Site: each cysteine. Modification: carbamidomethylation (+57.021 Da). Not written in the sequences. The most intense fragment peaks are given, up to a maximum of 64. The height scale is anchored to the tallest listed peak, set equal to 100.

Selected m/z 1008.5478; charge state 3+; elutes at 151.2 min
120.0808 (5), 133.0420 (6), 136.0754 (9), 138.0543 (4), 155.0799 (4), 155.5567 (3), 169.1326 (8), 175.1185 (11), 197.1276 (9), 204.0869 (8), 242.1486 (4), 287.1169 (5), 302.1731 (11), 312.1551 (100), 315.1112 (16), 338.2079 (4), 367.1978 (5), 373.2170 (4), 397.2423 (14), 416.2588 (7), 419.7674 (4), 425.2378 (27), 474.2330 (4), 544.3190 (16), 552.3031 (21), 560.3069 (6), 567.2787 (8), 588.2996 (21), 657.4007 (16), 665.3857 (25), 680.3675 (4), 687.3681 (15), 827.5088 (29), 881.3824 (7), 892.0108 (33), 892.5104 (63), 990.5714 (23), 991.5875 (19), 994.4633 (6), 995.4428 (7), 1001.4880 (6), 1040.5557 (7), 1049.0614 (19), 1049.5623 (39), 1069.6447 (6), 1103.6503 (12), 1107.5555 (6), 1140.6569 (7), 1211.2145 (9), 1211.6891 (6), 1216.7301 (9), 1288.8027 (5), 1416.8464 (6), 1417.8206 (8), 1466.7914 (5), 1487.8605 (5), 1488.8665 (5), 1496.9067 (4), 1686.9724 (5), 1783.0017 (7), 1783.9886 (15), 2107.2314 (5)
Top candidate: [+27.9949]-IVPVDIYVPGCPPTAEALLYGILQLQR
Confidence: 85%
Other possibilities: something else (15%)
Modifications: formylation on the N-terminus | Monoisotopic mass: 3022.6202 Da | Explained intensity: 72% | Bonds covered: 15 of 26 | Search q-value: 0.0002 | Species: Mus musculus | Observed mass: 3022.622 Da | Order not fixed by the main ion series: I1-P3, V4-D5, Y7-V8, P9-C11, P12-T14, E16-A17, G21-I22, L25-Q26
Assignments:
- 133.0420: imm(C(cam))
- 136.0754: imm(Y)
- 175.1185: y1
- 312.1551: int. PVD
- 315.1112: int. PGC
- 338.2079: b3
- 367.1978: int. PPTA
- 416.2588: y3
- 425.2378: int. PVDI
- 544.3190: y4
- 552.3031: b5
- 567.2787: int. PPTAEA
- 588.2996: int. PVDIY
- 657.4007: y5
- 665.3857: b6
- 687.3681: int. PVDIYV
- 827.5088: y7
- 892.0108: y16^2+
- 892.5104: y16^2+ 13C
- 990.5714: y8
- 1040.5557: y19-NH3^2+
- 1049.0614: y19^2+
- 1049.5623: y19^2+ 13C
- 1103.6503: y9
- 1216.7301: y10
- 1416.8464: y12
- 1487.8605: y13
- 1488.8665: y13 13C
- 1783.0017: y16

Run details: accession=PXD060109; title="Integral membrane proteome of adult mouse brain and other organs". The analysed material came from Mus musculus. Conditions of this sample: genotype: wild type; material: spleen; extract: integral membrane fraction (carbonate-extracted); time: adult. The protein sample was treated with trypsin for digestion.